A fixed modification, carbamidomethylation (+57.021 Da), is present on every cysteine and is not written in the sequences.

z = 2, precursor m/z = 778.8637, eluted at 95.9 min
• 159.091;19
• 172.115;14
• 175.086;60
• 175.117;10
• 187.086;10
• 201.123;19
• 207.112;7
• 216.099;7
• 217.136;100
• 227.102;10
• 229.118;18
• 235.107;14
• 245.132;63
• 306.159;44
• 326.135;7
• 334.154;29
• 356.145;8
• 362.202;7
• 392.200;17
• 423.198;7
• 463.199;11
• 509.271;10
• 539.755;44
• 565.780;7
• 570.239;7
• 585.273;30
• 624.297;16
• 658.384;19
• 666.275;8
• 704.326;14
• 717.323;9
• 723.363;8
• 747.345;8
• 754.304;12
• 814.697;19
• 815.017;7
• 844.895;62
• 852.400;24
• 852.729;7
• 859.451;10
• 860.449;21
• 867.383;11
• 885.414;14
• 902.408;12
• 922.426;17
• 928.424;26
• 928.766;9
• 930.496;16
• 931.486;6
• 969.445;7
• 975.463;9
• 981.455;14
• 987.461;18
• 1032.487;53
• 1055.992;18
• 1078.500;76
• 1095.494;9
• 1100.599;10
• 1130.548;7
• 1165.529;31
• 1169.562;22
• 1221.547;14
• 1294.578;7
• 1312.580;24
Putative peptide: MLFSPEEVDFSQK (almost certain)
Elemental formula: C70H105N15O23S | Calculated mass: 1555.7228 Da | Precursor error: -6.4 ppm | Bond coverage: 9 of 12 | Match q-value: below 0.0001
Ions assigned:
y3: 362.202
y4: 509.271
y5: 624.297
y6: 723.363
y7: 852.400
y8: 981.455
y9: 1078.500
y9(2+): 539.755
y10: 1165.529
b2: 245.132
b3: 392.200
y11-18: 1294.578
a2: 217.136
int(PEE): 356.145
int(PEEVD): 570.239
Probably mixed in: FWEVISDEHGIDPTGTYHGDSDLQLER/4 at m/z 779.86, with y1 175.117, b2 334.154, b3 463.199, y5 658.384, y7 860.449, y9 1032.487

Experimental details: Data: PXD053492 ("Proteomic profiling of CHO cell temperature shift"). Derived from Cricetulus griseus. The digestion used trypsin. Note that the data were acquired on Orbitrap Eclipse with HCD fragmentation.